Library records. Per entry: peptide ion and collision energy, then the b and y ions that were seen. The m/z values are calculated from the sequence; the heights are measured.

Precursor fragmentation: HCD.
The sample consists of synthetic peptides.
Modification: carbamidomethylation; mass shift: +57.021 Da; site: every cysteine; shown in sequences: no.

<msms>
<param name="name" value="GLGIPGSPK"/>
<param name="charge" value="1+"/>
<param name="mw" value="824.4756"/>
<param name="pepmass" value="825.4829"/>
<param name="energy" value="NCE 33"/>
<mass_to_charge>147.113 171.113 228.134 244.166 331.198 341.218 388.219 438.271 485.272 495.293 582.325 598.356 655.377 768.461</mass_to_charge>
<RelativeIntensity>2 2 12 25 9 3 2 1 100 1 7 2 3 1</RelativeIntensity>
<label>"y1" "b2" "b3" "y2" "y3" "b4" "y4" "b5" "y5" "b6" "b7" "y6" "y7" "y8"</label>
</msms>

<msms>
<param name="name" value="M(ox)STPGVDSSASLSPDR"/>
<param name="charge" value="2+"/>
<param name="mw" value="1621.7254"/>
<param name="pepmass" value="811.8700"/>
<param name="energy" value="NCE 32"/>
<mass_to_charge>175.119 235.075 336.122 387.199 474.231 587.315 644.312 674.347 694.836 745.384 832.416 919.448 1034.475 1133.543 1190.565 1287.618 1388.665 1475.697</mass_to_charge>
<RelativeIntensity>8 44 8 9 11 3 45 8 9 6 8 20 33 8 13 100 4 2</RelativeIntensity>
<label>"y1" "b2" "b3" "y3" "y4" "y5" "y13(2+)" "y6" "y14(2+)" "y7" "y8" "y9" "y10" "y11" "y12" "y13" "y14" "y15"</label>
</msms>

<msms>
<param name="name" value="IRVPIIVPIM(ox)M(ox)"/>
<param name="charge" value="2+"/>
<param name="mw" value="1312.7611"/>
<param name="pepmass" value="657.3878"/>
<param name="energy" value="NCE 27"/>
<mass_to_charge>166.053 270.192 313.089 346.745 369.261 396.279 426.173 444.805 466.314 501.347 523.225 574.865 579.398 622.294 692.482 735.378 791.550 848.462 888.603 945.515 1001.687 1044.583 1148.722</mass_to_charge>
<RelativeIntensity>9 1 32 1 2 2 2 3 1 1 88 1 4 11 15 1 100 1 1 1 18 1 7</RelativeIntensity>
<label>"y1" "b2" "y2" "b6(2+)" "b3" "b7(2+)" "y3" "b8(2+)" "b4" "b9(2+)" "y4" "b10(2+)" "b5" "y5" "b6" "y6" "b7" "y7" "b8" "y8" "b9" "y9" "b10"</label>
</msms>

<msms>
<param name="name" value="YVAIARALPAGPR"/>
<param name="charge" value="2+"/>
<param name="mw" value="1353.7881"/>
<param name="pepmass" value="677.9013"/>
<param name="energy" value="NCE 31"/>
<mass_to_charge>175.119 263.139 272.172 329.193 334.176 400.230 447.260 454.775 497.283 511.317 518.297 546.835 596.370 610.367 674.398 681.404 745.436 837.505 858.520 908.542 1026.609 1083.631 1180.684</mass_to_charge>
<RelativeIntensity>29 91 12 12 100 5 15 12 73 8 6 19 13 30 27 66 13 4 64 4 27 37 12</RelativeIntensity>
<label>"y1" "b2" "y2" "y3" "b3" "y4" "b4" "y9(2+)" "y5" "y10(2+)" "b5" "y11(2+)" "y12(2+)" "y6" "b6" "y7" "b7" "y8" "b8" "y9" "b10" "b11" "b12"</label>
</msms>

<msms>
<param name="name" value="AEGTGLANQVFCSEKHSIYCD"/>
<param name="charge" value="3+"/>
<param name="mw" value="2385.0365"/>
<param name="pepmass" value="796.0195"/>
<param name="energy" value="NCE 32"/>
<mass_to_charge>134.045 201.087 258.108 294.075 359.156 457.139 529.262 570.223 772.829 794.314 842.400 893.880 922.409 929.398 985.940 1014.451 1051.451 1093.486 1138.483 1298.514 1445.582 1544.651</mass_to_charge>
<RelativeIntensity>2 100 26 64 6 34 2 3 3 24 14 20 13 44 4 24 4 18 16 15 33 6</RelativeIntensity>
<label>"y1" "b2" "b3" "y2" "b4" "y3" "b6" "y4" "y12(2+)" "y6" "b9" "y14(2+)" "y7" "y15(2+)" "y16(2+)" "y17(2+)" "y8" "y19(2+)" "y9" "y10" "y11" "y12"</label>
</msms>

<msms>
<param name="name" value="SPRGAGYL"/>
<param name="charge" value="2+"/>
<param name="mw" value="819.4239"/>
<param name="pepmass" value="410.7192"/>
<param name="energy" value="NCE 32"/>
<mass_to_charge>132.102 185.092 263.640 295.165 341.193 345.172 398.215 469.252 526.273 636.346 689.337 733.399</mass_to_charge>
<RelativeIntensity>77 1 1 7 7 1 2 11 100 3 83 3</RelativeIntensity>
<label>"y1" "b2" "b6(2+)" "y2" "b3" "b7(2+)" "b4" "b5" "b6" "y6" "b7" "y7"</label>
</msms>

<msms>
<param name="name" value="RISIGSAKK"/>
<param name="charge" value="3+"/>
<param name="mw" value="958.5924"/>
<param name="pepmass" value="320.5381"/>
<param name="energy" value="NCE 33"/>
<mass_to_charge>147.113 217.142 270.192 275.208 346.245 357.224 433.277 490.298 527.330</mass_to_charge>
<RelativeIntensity>36 6 36 24 8 100 11 24 12</RelativeIntensity>
<label>"y1" "y4(2+)" "b2" "y2" "y3" "b3" "y4" "y5" "b5"</label>
</msms>

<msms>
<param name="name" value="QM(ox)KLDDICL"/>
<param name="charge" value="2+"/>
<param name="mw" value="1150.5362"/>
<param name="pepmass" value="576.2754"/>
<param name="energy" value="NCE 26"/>
<mass_to_charge>132.102 292.133 430.713 510.728 747.334 860.418 876.450</mass_to_charge>
<RelativeIntensity>21 100 12 12 7 29 7</RelativeIntensity>
<label>"y1" "y2" "b7(2+)" "b8(2+)" "b6" "b7" "y7"</label>
</msms>

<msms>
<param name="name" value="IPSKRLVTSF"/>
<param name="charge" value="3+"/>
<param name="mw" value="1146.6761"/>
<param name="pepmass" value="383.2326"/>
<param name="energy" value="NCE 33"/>
<mass_to_charge>166.086 211.144 253.118 291.690 354.166 425.761 517.803 582.372 722.420 850.515 937.547</mass_to_charge>
<RelativeIntensity>100 4 26 2 3 4 15 9 4 8 22</RelativeIntensity>
<label>"y1" "b2" "y2" "b5(2+)" "y3" "y7(2+)" "y9(2+)" "b5" "y6" "y7" "y8"</label>
</msms>

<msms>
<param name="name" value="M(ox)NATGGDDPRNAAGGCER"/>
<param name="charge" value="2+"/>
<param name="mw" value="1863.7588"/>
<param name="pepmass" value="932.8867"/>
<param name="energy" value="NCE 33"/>
<mass_to_charge>175.119 262.086 304.162 333.123 434.170 491.192 495.730 544.257 578.235 601.770 649.272 663.240 687.794 716.305 720.309 766.829 778.267 802.348 834.352 859.369 1087.506 1690.654</mass_to_charge>
<RelativeIntensity>2 1 1 1 1 1 1 100 1 3 1 1 1 1 1 1 3 1 2 1 7 1</RelativeIntensity>
<label>"y1" "b2" "y2" "b3" "b4" "b5" "y9(2+)" "y10(2+)" "y5" "y11(2+)" "y6" "b7" "y13(2+)" "y14(2+)" "y7" "y15(2+)" "b8" "y16(2+)" "y8" "y17(2+)" "y10" "b17"</label>
</msms>

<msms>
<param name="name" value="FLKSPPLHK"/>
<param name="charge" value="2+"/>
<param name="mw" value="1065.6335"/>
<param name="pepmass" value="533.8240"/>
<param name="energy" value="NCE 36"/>
<mass_to_charge>147.113 261.160 284.172 287.173 296.184 389.255 397.256 403.748 460.290 476.287 494.309 573.340 591.361 678.393 783.476 806.488 919.572 920.535</mass_to_charge>
<RelativeIntensity>9 11 27 2 3 4 3 11 3 18 23 18 100 71 5 34 4 4</RelativeIntensity>
<label>"y1" "b2" "y2" "b5(2+)" "y5(2+)" "b3" "y3" "y7(2+)" "y8(2+)" "b4" "y4" "b5" "y5" "y6" "b7" "y7" "y8" "b8"</label>
</msms>

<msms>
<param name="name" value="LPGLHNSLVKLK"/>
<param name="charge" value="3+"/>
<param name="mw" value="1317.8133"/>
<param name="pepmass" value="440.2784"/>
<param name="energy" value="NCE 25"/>
<mass_to_charge>147.113 211.144 259.658 260.197 268.166 300.726 316.679 360.195 388.292 401.263 469.793 487.360 518.309 526.335 530.319 554.846 600.444 603.372 687.476 719.383 801.519 931.536 938.578 1059.631</mass_to_charge>
<RelativeIntensity>2 2 1 3 1 1 1 3 2 2 4 5 1 1 5 27 3 100 2 1 2 1 1 1</RelativeIntensity>
<label>"y1" "b2" "b5(2+)" "y2" "b3" "y5(2+)" "b6(2+)" "b7(2+)" "y3" "y7(2+)" "y8(2+)" "y4" "b5" "y9(2+)" "b10(2+)" "y10(2+)" "y5" "y11(2+)" "y6" "b7" "y7" "b9" "y8" "b10"</label>
</msms>